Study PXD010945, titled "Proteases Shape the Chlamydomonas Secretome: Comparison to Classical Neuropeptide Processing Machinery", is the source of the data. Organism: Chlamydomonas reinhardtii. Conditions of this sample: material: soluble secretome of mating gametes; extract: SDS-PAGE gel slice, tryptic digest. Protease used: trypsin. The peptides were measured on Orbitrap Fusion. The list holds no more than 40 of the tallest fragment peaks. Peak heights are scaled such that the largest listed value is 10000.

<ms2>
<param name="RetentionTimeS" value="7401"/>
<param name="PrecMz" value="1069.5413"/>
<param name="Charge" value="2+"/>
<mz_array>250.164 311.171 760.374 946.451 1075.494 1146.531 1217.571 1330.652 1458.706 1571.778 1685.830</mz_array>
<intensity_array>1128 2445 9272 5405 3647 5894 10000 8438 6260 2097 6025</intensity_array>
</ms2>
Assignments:
760.374	y6
946.451	y7 +W
1075.494	y8 +E
1146.531	y9 +A
1217.571	y10 +A
1330.652	y11 +I
1458.706	y12 +Q
1571.778	y13 +L
1685.830	y14 +N
311.171	internal-NPV
Candidates, best first:
1. AANPVNLQIAAEWPSWQSR [0.99]
Formula: C96H144N28O28
Mass error: -1.1 ppm
Matched intensity: 98%
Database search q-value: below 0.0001
Organism: Chlamydomonas reinhardtii
Residues the ladder does not order: A1-V5, P14-R19